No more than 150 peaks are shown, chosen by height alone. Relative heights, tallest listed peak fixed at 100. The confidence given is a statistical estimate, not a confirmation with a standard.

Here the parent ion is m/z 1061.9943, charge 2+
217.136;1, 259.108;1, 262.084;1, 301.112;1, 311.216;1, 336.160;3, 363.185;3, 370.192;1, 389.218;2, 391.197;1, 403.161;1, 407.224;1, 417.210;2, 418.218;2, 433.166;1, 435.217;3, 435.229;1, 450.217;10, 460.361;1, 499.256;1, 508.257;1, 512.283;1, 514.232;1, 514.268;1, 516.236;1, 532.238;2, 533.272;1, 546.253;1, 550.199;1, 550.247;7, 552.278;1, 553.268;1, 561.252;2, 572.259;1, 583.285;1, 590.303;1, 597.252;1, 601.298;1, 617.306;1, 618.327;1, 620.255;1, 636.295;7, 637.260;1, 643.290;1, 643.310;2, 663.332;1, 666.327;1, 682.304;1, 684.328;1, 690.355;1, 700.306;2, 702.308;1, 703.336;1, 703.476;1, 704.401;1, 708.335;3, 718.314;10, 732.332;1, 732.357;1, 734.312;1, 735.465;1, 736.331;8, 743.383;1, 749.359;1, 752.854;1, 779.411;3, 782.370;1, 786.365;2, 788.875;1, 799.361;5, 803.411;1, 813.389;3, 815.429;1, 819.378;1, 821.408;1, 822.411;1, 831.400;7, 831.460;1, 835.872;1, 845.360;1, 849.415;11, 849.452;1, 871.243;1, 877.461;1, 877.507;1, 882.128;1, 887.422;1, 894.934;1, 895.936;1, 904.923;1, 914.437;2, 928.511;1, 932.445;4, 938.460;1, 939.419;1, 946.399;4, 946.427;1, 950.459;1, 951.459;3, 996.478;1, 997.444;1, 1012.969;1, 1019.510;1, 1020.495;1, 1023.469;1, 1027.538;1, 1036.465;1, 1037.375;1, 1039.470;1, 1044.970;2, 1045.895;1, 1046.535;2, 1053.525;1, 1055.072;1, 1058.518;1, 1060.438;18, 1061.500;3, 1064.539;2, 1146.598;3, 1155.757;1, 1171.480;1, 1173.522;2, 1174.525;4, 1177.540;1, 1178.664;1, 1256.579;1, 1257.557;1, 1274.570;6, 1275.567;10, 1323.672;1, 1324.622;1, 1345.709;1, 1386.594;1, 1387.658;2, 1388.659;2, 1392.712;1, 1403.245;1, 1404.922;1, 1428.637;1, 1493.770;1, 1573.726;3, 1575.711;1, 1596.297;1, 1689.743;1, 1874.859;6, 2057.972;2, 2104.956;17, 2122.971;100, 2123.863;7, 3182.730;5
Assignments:
- 2122.971: parent
- 849.415: b7
- 718.314: b6-H2O
- 450.217: y4
- 736.331: b6
- 550.247: b5
- 831.400: b7-H2O
- 636.295: y5
- 1874.859: y15
- 1274.570: y10
- 799.361: y6
- 946.399: y7
- 932.445: b8-H2O
- 708.335: a6
- 363.185: y3
- 1573.726: y12
- 336.160: b3
- 435.217: b4
- 532.238: b5-H2O
- 417.210: b4-H2O
- 1173.522: y9
- 1388.659: y11 isotope
- 1387.658: y11
- 1256.579: y10-H2O
- 1257.557: y10-NH3
- 514.268: int(VDWI)
- 950.459: b8
- 1324.622: b11
- 835.872: y13-H2O 2+
Sequence: TFSVDWITLNM(+15.99)YWSSEK, 99%
Elemental formula: C98H139N21O30S; Monoisotopic mass: 2121.9717 Da; Precursor mass error: +1.1 ppm; Cleavages seen: 12 of 16; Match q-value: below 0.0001; Protein match: Low-density lipoprotein receptor related-protein 13 (LOC109099838, A0A8C1JW44); Position in protein: 972-988; Residues whose order the peaks leave open: T1-F2, L9-N10, S15-K17

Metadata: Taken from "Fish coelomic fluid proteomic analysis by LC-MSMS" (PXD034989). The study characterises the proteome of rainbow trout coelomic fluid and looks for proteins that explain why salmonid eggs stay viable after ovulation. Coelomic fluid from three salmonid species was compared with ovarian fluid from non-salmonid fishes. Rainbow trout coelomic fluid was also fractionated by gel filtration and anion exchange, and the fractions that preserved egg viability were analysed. For digestion, trypsin was used. Data were collected on timsTOF Pro.